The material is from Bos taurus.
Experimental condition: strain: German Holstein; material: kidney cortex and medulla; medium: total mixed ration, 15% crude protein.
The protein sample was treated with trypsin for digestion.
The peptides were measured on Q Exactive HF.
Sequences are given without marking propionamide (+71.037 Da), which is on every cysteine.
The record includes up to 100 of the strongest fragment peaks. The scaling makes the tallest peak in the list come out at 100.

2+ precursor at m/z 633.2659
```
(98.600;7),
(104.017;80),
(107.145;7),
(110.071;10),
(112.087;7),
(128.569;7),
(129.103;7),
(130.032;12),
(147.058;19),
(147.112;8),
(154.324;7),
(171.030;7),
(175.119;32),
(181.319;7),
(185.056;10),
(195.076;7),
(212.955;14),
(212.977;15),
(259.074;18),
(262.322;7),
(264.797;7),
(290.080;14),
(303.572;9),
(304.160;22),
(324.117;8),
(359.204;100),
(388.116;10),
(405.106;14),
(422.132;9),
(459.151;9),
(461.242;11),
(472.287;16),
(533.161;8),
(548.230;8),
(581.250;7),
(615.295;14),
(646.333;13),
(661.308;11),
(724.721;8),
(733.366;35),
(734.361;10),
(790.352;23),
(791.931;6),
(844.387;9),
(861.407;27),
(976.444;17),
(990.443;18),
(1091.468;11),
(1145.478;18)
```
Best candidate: CDDQSCIPSR (secure)
Chemical formula: C48H80N16O20S2 | Monoisotopic mass: 1264.5176 Da | Share of listed intensity explained: 39% | Backbone bonds with an ion: 8 of 9 | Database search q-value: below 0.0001 | Species: Bos taurus | Precursor neutral mass: 1264.517 Da | Order not shown by the fragments: P8-S9
Labelled peaks: 175.119 -> y1 +R | 359.204 -> y3 +PS | 472.287 -> y4 +I | 646.333 -> y5 +C | 733.366 -> y6 +S | 976.444 -> y8 +DQ | 1091.468 -> y9 +D | 290.080 -> b2 +CD | 405.106 -> b3 +D | 533.161 -> b4 +Q | 844.387 -> y7-NH3 | 147.058 -> a1 | 112.087 -> R-NH3 immonium